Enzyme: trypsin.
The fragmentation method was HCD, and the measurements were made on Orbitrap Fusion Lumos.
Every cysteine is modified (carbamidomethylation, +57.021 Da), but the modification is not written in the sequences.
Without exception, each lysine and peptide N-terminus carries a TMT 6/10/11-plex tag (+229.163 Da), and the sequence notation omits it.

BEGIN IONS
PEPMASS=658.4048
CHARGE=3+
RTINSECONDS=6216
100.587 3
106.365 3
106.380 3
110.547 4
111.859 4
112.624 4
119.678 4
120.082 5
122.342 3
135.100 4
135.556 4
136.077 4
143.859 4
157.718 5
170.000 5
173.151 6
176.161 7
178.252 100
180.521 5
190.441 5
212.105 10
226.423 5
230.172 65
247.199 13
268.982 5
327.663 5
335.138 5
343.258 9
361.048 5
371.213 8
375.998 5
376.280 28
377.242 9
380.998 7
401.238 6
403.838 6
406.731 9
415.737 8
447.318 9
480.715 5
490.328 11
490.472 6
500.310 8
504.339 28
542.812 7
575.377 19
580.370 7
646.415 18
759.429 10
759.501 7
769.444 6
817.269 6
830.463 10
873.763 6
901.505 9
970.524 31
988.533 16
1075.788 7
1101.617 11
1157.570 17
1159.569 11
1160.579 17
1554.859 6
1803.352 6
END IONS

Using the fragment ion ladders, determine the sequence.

The precursor has m/z 658.4048 and charge 3+, which gives a neutral mass of 1972.193 Da.

y series | from C-terminus | start H2O + H+ (19.018):
y1 376.280: +357.262 = K(+229.16)
y2 447.318: +71.038 = A
y3 504.339: +57.021 = G
y4 575.377: +71.038 = A
y5 646.415: +71.038 = A
y6 759.501: +113.086 = L/I
The last y ion falls 1213.70 short of MH+, which corresponds to a stretch of undetermined residues

b series, read from the N-terminus, starting from a proton (1.007):
b1 343.258: +342.251 = L/I with the terminal +229.16
b(n) 759.429: +416.171 = a stretch of undetermined residues
b(n) 830.463: +71.034 = A
b(n) 901.505: +71.042 = A
b(n) 988.533: +87.028 = S
b(n) 1101.617: +113.084 = L/I

Joining the ladders at b 1101.617 and y 759.501: 113.09 = L/I

The steps fix L[416.171]AASLLLAAGAK, where a mass stands for residues that they leave open. Each L may be isoleucine.

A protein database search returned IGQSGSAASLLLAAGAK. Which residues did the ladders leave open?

GQSGS weighs 416.166, for the gap of 416.171.
Its calculated mass is 1972.172 Da, and the precursor gives 1972.193.

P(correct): 99%
Labelled peaks: 230.17 = cleaved tag, 970.52 = b9-H2O, 504.34 = y3, 376.28 = y1, 575.38 = y4, 646.42 = y5, 988.53 = b9, 1101.62 = b10, 830.46 = b7, 759.43 = b6, 901.51 = b8, 447.32 = y2, 343.26 = b1, 759.50 = y6